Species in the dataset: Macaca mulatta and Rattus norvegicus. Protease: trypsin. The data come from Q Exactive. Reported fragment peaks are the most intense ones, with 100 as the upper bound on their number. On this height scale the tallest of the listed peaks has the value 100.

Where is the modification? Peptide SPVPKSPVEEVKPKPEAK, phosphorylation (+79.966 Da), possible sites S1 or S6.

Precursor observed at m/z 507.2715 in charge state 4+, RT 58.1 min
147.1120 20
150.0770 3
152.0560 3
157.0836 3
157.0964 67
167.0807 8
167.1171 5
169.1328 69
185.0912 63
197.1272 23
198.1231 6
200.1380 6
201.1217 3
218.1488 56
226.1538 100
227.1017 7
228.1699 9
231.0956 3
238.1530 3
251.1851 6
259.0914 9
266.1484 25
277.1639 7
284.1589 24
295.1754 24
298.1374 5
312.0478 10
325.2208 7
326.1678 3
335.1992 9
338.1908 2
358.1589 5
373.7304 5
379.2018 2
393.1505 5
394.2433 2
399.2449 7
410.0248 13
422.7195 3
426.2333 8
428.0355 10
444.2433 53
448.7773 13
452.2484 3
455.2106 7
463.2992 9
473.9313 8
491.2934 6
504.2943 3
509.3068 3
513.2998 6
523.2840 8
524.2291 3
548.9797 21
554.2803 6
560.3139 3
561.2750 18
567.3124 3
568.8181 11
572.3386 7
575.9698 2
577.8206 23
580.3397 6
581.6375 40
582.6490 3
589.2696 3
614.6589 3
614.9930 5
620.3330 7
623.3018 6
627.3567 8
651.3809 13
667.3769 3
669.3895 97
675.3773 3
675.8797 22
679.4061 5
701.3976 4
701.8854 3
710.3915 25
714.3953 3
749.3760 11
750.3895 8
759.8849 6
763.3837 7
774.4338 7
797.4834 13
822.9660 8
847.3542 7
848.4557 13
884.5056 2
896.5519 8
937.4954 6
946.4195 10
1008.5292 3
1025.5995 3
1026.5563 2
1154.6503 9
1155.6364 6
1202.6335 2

It is on S6, making the peptide SPVPKS(+79.97)PVEEVKPKPEAK. Localization to S6 is in line with b2 at 185.0912, b3 at 284.1589 and y15+++ at 581.6375; localization to S1 is not.

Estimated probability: 99%
Fragment assignments:
- 147.1120: y1
- 157.0964: a2
- 167.0807: b2-H2O
- 169.1328: int. PV-CO
- 185.0912: b2
- 197.1272: int. PV
- 200.1380: y2-H2O
- 201.1217: y2-NH3
- 218.1488: y2
- 226.1538: int. PK
- 227.1017: int. PE
- 228.1699: int. VK
- 231.0956: int. EE-CO
- 259.0914: int. EE
- 266.1484: b3-H2O
- 284.1589: b3
- 298.1374: int. PEA
- 325.2208: int. VPK
- 326.1678: int. PVE
- 335.1992: y6++
- 338.1908: b7-H3PO4++
- 358.1589: int. VEE
- 393.1505: int. PKS(+79.97)
- 399.2449: y7++
- 426.2333: y4-H2O
- 444.2433: y4
- 448.7773: y8++
- 452.2484: b9-H3PO4++
- 455.2106: int. PVEE
- 491.2934: b5-H2O
- 504.2943: y9-H2O++
- 509.3068: b5
- 513.2998: y9++
- 523.2840: int. PKPEA
- 554.2803: int. PVEEV
- 568.8181: y10-H2O++
- 572.3386: y5
- 577.8206: y10++
- 581.6375: y15+++
- 589.2696: int. PVPKS(+79.97)
- 614.6589: y16+++
- 614.9930: y16+++ isotope
- 627.3567: y11++
- 651.3809: y6-H2O
- 669.3895: y6
- 675.3773: b7-H3PO4
- 675.8797: y12++
- 710.3915: y13-H3PO4++
- 774.4338: y14-H3PO4++
- 797.4834: y7
- 822.9660: y15-H3PO4++
- 896.5519: y8
- 1025.5995: y9